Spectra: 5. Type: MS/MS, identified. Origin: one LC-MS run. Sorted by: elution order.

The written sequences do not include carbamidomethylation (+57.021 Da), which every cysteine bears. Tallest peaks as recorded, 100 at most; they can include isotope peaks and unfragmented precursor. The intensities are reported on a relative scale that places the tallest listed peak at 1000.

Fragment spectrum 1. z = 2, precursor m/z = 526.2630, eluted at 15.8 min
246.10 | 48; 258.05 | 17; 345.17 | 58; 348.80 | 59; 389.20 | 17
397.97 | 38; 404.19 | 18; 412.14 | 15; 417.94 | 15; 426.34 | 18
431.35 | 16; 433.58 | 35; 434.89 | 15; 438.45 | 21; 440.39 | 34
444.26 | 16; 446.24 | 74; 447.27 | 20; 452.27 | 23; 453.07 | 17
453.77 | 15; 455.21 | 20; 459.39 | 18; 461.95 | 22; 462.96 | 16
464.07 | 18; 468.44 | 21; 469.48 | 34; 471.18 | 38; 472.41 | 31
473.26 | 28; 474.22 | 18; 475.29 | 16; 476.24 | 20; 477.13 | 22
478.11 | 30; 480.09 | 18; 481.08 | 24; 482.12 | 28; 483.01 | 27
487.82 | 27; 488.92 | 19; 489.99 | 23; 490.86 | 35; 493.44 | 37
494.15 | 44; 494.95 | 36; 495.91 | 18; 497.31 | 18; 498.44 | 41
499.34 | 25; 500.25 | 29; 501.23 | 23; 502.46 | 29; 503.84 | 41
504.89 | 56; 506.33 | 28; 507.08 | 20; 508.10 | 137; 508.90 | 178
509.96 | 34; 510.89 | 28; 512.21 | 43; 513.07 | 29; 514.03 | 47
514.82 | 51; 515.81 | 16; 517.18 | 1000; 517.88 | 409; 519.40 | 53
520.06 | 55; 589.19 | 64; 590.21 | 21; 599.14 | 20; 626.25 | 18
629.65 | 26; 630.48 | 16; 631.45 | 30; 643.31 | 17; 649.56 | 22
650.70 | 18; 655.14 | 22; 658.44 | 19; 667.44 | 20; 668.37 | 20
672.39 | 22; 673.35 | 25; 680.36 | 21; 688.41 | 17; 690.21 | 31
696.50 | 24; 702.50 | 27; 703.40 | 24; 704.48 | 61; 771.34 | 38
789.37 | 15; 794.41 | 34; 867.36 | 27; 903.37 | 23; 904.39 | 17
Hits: {"QEYNATVAR": "firm, 99%"}
Peaks accounted for:
246.10  y2
345.17  y3
446.24  y4
794.41  y7
589.19  b5-NH3
690.21  b6-NH3
447.27  y4 M+1
590.21  b5-NH3 M+1

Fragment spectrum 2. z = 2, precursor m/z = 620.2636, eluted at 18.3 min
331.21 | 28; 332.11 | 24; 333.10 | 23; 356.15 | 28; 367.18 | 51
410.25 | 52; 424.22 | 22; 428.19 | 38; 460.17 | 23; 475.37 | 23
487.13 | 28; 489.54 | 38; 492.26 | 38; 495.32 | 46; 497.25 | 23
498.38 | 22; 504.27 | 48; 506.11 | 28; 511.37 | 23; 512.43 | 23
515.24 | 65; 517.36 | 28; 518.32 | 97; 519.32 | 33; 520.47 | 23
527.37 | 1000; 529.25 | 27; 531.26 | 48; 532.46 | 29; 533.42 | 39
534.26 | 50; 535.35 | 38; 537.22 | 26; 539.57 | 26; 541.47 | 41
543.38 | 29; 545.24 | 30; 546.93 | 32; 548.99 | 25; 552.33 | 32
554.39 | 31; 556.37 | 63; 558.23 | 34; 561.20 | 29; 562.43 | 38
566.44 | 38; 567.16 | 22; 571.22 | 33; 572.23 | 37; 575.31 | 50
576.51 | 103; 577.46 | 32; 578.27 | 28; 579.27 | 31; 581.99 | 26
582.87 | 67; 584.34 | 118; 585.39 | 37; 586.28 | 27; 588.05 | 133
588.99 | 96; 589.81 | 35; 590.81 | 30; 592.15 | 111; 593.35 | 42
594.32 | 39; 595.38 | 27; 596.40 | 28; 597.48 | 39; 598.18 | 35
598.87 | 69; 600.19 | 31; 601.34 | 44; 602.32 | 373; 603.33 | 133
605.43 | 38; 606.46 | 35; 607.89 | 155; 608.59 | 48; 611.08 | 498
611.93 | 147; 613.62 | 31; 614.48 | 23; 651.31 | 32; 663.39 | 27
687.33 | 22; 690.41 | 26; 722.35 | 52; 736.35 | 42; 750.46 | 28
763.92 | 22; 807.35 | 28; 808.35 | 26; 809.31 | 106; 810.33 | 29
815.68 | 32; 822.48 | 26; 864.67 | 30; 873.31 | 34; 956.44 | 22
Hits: {"ADPFSAM(+15.99)HPGHG": "firm, 99%"}
Peaks accounted for:
367.18  y4
504.27  y5
651.31  y6
722.35  y7
809.31  y8
956.44  y9
527.37  y10^2+
518.32  b5
736.35  b7
873.31  b8
611.08  precursor-H2O^2+
519.32  b5 M+1
810.33  y8 M+1

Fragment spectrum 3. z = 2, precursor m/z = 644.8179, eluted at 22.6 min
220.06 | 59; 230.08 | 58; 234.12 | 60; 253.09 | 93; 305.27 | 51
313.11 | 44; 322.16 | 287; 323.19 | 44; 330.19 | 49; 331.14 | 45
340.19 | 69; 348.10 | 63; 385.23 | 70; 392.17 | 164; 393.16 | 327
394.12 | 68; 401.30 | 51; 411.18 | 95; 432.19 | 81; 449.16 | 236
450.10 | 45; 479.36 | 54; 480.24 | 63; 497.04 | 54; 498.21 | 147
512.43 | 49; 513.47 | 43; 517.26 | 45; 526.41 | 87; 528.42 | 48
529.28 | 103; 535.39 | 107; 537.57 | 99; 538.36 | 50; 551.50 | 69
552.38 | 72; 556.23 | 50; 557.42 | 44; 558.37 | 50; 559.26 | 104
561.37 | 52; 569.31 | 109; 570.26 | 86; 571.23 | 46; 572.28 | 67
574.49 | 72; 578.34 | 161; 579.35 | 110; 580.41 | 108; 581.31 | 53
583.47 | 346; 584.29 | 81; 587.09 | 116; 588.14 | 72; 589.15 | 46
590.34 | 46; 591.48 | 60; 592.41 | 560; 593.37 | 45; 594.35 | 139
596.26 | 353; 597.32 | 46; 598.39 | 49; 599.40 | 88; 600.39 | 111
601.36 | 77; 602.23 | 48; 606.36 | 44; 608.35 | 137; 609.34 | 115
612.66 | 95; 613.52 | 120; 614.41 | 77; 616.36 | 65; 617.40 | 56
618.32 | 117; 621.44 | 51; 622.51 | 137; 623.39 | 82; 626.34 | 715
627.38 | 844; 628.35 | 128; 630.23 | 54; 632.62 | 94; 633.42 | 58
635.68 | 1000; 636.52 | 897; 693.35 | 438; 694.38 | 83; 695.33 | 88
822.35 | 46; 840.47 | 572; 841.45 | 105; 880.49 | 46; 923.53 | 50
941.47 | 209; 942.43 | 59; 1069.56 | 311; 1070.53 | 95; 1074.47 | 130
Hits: {"TIGHGQVFTQNS": "firm, 99%"}
Peaks accounted for:
220.06  y2
348.10  y3
449.16  y4
596.26  y5
695.33  y6
880.49  y8
1074.47  y10
693.35  b7
840.47  b8
941.47  b9
1069.56  b10
535.39  b10^2+
592.41  b11^2+
330.19  y3-H2O
432.19  y4-NH3
822.35  b8-H2O
923.53  b9-H2O
594.35  b6 or y11^2+
635.68  precursor-H2O^2+
450.10  y4 M+1
597.32  y5 M+1
694.38  b7 M+1
841.45  b8 M+1
942.43  b9 M+1
1070.53  b10 M+1

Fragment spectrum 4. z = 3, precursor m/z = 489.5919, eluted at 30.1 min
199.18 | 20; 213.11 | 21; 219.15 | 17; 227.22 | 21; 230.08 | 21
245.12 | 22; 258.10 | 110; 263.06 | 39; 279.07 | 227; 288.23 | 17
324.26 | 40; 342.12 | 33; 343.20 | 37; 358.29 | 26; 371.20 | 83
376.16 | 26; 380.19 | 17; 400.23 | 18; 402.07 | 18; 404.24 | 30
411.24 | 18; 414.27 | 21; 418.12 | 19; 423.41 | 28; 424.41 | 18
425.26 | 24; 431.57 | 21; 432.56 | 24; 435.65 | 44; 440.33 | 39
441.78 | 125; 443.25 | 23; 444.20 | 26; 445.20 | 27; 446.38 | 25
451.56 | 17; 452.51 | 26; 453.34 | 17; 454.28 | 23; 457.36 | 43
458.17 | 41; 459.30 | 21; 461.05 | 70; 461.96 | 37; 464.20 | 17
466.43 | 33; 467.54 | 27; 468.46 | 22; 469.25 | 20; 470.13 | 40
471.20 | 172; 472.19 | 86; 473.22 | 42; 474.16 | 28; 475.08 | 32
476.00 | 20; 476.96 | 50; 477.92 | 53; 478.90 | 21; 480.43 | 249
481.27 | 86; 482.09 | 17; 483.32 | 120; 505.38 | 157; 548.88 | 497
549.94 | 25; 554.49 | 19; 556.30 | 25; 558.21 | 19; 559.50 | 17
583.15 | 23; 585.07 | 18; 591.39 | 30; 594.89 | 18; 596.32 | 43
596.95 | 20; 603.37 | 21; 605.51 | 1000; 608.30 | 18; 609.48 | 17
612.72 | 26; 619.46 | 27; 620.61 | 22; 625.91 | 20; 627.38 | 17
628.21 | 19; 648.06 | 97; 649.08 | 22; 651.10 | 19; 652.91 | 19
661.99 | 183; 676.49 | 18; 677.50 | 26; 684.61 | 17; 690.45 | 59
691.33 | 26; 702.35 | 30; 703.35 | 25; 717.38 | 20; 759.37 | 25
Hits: {"SGILSGGHYITYAK": "firm, 99%"}
Peaks accounted for:
505.38  y9^2+
548.88  y10^2+
605.51  y11^2+
661.99  y12^2+
441.78  y12^3+
258.10  b3
371.20  b4

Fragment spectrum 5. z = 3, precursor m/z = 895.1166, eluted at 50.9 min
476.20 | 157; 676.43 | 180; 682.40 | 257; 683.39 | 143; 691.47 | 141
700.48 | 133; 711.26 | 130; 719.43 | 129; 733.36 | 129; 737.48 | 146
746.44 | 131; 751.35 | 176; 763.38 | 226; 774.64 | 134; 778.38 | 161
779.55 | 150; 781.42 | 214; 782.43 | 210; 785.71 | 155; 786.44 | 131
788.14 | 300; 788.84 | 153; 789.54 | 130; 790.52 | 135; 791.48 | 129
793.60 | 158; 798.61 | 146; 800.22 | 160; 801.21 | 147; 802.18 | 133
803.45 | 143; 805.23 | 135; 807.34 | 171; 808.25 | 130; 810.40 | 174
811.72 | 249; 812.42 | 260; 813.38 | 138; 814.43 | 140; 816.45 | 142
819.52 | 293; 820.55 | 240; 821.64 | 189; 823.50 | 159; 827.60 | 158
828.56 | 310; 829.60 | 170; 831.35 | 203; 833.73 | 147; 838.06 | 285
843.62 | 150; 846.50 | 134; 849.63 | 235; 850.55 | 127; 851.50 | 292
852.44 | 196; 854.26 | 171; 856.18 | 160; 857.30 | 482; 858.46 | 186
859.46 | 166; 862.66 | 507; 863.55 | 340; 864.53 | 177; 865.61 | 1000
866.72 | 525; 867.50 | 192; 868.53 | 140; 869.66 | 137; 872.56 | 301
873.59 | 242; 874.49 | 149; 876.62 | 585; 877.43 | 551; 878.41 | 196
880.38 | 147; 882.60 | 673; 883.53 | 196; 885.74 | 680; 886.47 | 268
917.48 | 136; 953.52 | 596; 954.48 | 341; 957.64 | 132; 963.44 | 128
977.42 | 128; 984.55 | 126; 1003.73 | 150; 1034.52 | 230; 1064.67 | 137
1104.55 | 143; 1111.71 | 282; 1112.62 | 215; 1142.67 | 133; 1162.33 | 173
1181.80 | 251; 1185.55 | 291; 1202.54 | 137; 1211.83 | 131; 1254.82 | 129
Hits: {"GPPTTSDLLAPDLLEQGDWSLSQNK picked at isotope +1": "good, 90%"}
Peaks accounted for:
676.43  y6
862.66  y7
1034.52  y9
865.61  y15^2+
957.64  y17^2+
882.60  b9
953.52  b10
1211.83  b23^2+
863.55  y7 M+1
883.53  b9 M+1
954.48  b10 M+1

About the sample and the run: Note that the data were acquired on Orbitrap Fusion ETD with CID fragmentation. Fragment m/z values are accurate only to about 0.5. No biological sample was used; the peptides were synthesised.